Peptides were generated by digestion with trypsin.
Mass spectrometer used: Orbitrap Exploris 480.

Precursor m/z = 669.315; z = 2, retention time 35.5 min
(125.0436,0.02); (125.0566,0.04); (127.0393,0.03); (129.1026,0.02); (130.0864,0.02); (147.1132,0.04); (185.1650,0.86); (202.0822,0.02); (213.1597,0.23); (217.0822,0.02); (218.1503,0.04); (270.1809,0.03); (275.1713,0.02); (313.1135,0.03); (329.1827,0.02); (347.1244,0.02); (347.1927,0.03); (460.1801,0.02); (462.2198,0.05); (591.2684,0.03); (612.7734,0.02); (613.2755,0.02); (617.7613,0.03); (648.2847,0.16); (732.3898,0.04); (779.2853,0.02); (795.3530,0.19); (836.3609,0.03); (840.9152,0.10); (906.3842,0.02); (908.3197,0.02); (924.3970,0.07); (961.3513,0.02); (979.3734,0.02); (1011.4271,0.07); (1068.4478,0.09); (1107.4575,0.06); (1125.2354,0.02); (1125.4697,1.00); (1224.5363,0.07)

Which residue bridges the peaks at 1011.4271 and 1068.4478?
Gap 57.0207: glycine (G), residue mass 57.0215.

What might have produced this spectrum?
#1 LVGGSEFGEDEAK, probability 99%

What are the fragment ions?
147.1132 is y1, 218.1503 is y2, 347.1927 is y3, 462.2198 is y4, 591.2684 is y5, 648.2847 is y6, 795.3530 is y7, 924.3970 is y8, 1011.4271 is y9, 1068.4478 is y10, 1125.4697 is y11, 1224.5363 is y12, 612.7734 is y12++, 213.1597 is b2, 270.1809 is b3, 129.1026 is y1-H2O, 130.0864 is y1-NH3, 329.1827 is y3-H2O, 906.3842 is y8-H2O, 1107.4575 is y11-H2O, 185.1650 is a2, 202.0822 is GGS internal, 217.0822 is SE internal, 613.2755 is y12++ iso1

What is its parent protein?
Beta-cyclopiazonate dehydrogenase (cpaO, Q2UG11, Aspergillus oryzae), residues 356 to 368.

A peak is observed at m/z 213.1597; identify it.
m/z 213.1597 = b2; the first 2 residues (LV), charge 1+.